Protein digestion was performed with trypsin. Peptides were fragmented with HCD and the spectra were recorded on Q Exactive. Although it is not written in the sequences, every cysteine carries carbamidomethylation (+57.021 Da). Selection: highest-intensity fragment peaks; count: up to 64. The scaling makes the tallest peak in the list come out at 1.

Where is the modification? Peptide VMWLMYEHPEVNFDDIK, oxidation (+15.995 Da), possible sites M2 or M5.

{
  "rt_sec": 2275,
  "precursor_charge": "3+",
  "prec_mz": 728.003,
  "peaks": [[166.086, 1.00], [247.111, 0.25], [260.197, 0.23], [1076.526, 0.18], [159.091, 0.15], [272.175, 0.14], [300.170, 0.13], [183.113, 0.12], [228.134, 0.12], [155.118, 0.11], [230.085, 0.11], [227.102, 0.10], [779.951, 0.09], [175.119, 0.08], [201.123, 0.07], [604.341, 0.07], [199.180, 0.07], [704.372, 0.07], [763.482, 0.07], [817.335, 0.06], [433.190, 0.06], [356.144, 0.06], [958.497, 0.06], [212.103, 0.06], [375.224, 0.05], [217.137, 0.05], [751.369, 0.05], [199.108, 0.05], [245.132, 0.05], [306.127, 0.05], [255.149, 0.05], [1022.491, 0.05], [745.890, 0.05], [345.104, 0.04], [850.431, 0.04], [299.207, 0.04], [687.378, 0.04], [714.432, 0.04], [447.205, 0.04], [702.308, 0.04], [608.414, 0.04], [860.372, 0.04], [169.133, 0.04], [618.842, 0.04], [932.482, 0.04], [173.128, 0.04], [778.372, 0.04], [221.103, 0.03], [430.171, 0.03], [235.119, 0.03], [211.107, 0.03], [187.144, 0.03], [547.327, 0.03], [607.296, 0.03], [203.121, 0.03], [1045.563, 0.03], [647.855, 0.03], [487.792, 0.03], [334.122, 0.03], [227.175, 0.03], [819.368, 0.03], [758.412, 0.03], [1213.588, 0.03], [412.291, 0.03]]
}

The signal assigned to b2 at 247.111 and b3 at 433.190 is compatible with M2 and not with M5. The site is M2, and the peptide is written VM[+15.9949]WLMYEHPEVNFDDIK.

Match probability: 0.99
Annotation: immonium W = 159.09, b2-CH4SO = 183.11, b2 = 247.11, y2 = 260.20, y3 = 375.22, int. YEH = 430.17, b3 = 433.19, int. M[+15.9949]WL = 447.21, y10(2+) = 607.30, int. PEVNFD = 702.31, y6 = 751.37, y7 = 850.43, y9 = 1076.53, y10 = 1213.59